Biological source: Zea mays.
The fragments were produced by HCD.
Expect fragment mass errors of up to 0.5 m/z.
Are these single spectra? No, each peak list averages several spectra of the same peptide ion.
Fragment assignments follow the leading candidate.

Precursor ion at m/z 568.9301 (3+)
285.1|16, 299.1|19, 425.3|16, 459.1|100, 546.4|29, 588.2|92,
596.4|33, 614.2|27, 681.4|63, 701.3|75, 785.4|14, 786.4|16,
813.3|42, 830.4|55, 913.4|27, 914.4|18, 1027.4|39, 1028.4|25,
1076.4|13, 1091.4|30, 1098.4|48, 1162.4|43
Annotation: y3 +FHR at 459.1 | y4 +E at 588.2 | y5 +L at 701.3 | y6 +E at 830.4 | y8 +NM(+15.99) at 1091.4 | y8 2+ at 546.4 | y9 +A at 1162.4 | y11 2+ +AQ at 681.4 | b7 at 614.2 | y6-NH3 at 813.3 | b7-H2O 2+ or b7-NH3 2+ at 299.1
Possible identities:
- SANAAQANM(+15.99)ELEFHR - confident
Modifications: oxidation on M9
Molecular formula: C70H109N23O25S
Calculated monoisotopic mass: 1703.7686 Da
Share of listed intensity explained: 69%
Bonds covered: 7 of 14
Residues the ladder does not order: S1-A4, A5-Q6, N8-M9, F13-R15